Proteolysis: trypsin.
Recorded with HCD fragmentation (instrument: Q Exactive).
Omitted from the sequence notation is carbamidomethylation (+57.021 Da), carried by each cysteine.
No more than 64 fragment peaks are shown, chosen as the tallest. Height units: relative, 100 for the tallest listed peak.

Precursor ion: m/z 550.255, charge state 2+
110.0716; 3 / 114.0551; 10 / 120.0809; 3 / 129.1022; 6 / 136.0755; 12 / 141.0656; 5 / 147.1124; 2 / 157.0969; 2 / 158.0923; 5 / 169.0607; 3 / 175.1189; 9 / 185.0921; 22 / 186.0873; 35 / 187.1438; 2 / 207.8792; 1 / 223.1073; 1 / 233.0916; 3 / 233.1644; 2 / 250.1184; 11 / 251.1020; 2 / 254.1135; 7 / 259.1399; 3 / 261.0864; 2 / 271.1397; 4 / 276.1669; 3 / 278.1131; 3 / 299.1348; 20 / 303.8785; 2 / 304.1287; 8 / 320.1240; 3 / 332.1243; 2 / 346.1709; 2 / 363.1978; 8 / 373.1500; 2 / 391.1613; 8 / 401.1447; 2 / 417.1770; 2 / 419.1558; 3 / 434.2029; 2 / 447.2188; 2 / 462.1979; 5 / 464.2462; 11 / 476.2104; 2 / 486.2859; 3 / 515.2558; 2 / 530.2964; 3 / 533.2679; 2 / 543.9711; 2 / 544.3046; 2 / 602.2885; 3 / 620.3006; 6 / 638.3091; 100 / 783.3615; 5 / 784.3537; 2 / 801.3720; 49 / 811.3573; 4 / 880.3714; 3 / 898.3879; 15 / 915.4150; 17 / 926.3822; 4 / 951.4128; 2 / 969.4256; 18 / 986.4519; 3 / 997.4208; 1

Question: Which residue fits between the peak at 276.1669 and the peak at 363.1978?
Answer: Gap of 87.0309 observed, consistent with residue mass 87.0320 for serine (S).

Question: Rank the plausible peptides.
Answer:
1. [+42.0106]-AANYSSTSTR: firm

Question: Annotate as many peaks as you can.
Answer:
- b1, 114.0551
- Imm-Y, 136.0755
- a2, 157.0969
- y1-NH3, 158.0923
- y1, 175.1189
- b2, 185.0921
- internal AN, 186.0873
- internal YS-CO, 223.1073
- internal YS-H2O, 233.0916
- internal NY-CO, 250.1184
- internal YS, 251.1020
- y2-NH3, 259.1399
- a3, 271.1397
- y2, 276.1669
- internal NY, 278.1131
- b3, 299.1348
- y3-NH3, 346.1709
- y3, 363.1978
- a4, 434.2029
- y4-NH3, 447.2188
- b4, 462.1979
- y4, 464.2462
- y5-H2O, 533.2679
- y6-H2O, 620.3006
- y6, 638.3091
- y7-H2O, 783.3615
- y7-NH3, 784.3537
- y7, 801.3720
- y8-NH3, 898.3879
- y8, 915.4150
- y9-NH3, 969.4256
- y9, 986.4519

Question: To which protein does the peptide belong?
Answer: Transmembrane protein 43 (TMEM43, Q9BTV4), residues 2 to 11.

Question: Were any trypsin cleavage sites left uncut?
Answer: No, none.